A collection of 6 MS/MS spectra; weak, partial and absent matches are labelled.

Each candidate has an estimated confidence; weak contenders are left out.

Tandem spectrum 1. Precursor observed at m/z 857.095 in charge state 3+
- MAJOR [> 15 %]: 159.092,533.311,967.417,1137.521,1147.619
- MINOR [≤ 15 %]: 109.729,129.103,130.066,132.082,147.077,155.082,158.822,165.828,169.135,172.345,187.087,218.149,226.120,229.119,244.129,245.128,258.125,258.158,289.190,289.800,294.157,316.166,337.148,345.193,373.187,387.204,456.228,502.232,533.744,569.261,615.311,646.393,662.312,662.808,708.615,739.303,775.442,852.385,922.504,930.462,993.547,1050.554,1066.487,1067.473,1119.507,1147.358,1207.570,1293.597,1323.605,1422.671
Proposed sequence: HGVDTNDIDVAWVPGAFEIPFAAK
Confidence: strong
Chemical formula: C119H173N29O35
Annotation: 218.149 is y2 +AK; 289.190 is y3 +A; 533.311 is y5 +PF; 646.393 is y6 +I; 775.442 is y7 +E; 922.504 is y8 +F; 993.547 is y9 +A; 1050.554 is y10 +G; 1147.619 is y11 +P; 294.157 is b3 +HGV; 739.303 is b7; 852.385 is b8 +I; 967.417 is b9 +D; 1066.487 is b10 +V; 533.744 is b10^2; 1137.521 is b11 +A; 569.261 is b11^2; 1323.605 is b12 +W; 662.312 is b12^2; 1422.671 is b13 +V; 129.103 is y1-H2O; 1119.507 is b11-H2O; 155.082 is internal-PG; 226.120 is internal-PGA; 229.119 is internal-DI; 245.128 is internal-PF; 258.125 is internal-AW; 316.166 is internal-PFA; 373.187 is internal-PGAF; 387.204 is internal-PFAA; 502.232 is internal-PGAFE; 159.092 is imm W

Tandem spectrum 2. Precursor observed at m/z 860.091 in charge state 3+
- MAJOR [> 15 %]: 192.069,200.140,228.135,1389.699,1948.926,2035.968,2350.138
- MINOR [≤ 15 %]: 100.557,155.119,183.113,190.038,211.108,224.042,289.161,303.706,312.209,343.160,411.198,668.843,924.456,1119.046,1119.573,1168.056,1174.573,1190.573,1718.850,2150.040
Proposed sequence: NLNSISTEITDMQDRLNTIENR at M+1
Confidence: strong
Chemical formula: C104H177N33O41S
Protein match: Flagellar hook-associated protein 2 (fliD, P39738)
Annotation: 289.161 is y2 +NR; 1389.699 is y11; 1718.850 is y14 +ITD; 924.456 is y15^2 +E; 1948.926 is y16 +T; 2035.968 is y17 +S; 2350.138 is y20 +NSI; 228.135 is b2 +NL; 211.108 is b2-NH3; 411.198 is b4-H2O; 200.140 is a2

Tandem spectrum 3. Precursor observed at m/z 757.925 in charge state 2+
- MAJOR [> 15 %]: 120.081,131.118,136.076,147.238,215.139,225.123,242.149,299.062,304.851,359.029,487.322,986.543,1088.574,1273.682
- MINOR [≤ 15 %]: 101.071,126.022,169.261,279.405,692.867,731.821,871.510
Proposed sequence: LQSSIDLQE(+14.02)GGLLK
Confidence: very weak
Annotation: 487.322 is y5; 871.510 is y8 +LQE(+14.02); 986.543 is y9 +D; 1273.682 is y12 +SSI; 242.149 is b2 +LQ; 692.867 is y13-NH3^2; 225.123 is b2-NH3; 101.071 is imm Q

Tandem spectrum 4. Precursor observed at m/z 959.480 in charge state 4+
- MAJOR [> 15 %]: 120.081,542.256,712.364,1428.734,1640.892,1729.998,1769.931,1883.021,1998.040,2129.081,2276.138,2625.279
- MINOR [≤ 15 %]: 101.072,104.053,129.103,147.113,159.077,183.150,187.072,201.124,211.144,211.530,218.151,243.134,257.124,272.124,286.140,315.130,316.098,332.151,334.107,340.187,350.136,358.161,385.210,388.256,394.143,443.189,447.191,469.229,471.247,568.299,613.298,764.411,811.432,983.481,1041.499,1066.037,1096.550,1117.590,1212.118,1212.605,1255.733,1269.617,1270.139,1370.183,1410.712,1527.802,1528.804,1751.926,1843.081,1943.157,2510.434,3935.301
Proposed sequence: DAQQVAVVDGLISDFFMDIELVPVDTVREEDGLAK at M+1
Confidence: very strong
Chemical formula: C169H269N41O58S
Protein match: Pantothenate synthetase (panC, P52998)
Annotation: 147.113 is y1 +K; 218.151 is y2 +A; 388.256 is y4 +GL; 1117.590 is y10; 1428.734 is y13 +PVD; 1527.802 is y14 +V; 764.411 is y14^2; 1640.892 is y15 +L; 1769.931 is y16 +E; 1883.021 is y17 +I; 1998.040 is y18 +D; 2129.081 is y19 +M; 2276.138 is y20 +F; 1212.118 is y21^2 +F; 1269.617 is y22^2 +D; 2625.279 is y23 +S; 187.072 is b2 +DA; 315.130 is b3 +Q; 443.189 is b4 +Q; 542.256 is b5 +V; 613.298 is b6 +A; 712.364 is b7 +V; 811.432 is b8 +V; 983.481 is b10 +DG; 129.103 is y1-H2O; 201.124 is y2-NH3; 1751.926 is y16-H2O; 159.077 is a2; 243.134 is internal-IE; 257.124 is internal-QQ; 272.124 is internal-VDG; 286.140 is internal-DGL; 350.136 is internal-SDF; 358.161 is internal-DIE; 385.210 is internal-AVVD; 394.143 is internal-FMD; 471.247 is internal-DIEL; 101.072 is imm Q; 104.053 is imm M; 120.081 is imm F; 1528.804 is y14 M+1

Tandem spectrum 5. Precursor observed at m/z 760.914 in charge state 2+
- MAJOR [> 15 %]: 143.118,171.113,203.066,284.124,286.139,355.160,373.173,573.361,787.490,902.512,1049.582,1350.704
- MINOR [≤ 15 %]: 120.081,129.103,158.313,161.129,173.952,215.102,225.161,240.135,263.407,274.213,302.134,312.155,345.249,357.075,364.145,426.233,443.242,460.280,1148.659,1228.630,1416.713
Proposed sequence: unassigned

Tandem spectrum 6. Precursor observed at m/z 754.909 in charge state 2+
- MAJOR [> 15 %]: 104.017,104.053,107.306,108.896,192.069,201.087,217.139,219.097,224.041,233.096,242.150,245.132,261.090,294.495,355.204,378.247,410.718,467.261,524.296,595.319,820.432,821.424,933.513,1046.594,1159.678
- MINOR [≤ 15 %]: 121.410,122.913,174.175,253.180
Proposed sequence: RLLN(-17.03)DPQLILMEA
Confidence: moderate
Annotation: 219.097 is y2 +EA; 595.319 is b5; 820.432 is b7 +PQ; 410.718 is b7^2; 933.513 is b8 +L; 467.261 is b8^2; 1046.594 is b9 +I; 1159.678 is b10 +L; 201.087 is y2-H2O; 217.139 is internal-LM-CO; 233.096 is internal-ME-CO; 242.150 is internal-QL; 245.132 is internal-LM; 261.090 is internal-ME; 104.053 is imm M

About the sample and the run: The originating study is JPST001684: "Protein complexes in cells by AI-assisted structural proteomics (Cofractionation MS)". Sample species: Bacillus subtilis subsp. subtilis str. 168. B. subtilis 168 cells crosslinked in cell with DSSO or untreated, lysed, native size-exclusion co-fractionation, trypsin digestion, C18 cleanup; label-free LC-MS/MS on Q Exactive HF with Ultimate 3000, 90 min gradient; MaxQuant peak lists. The enzyme used for digestion was trypsin.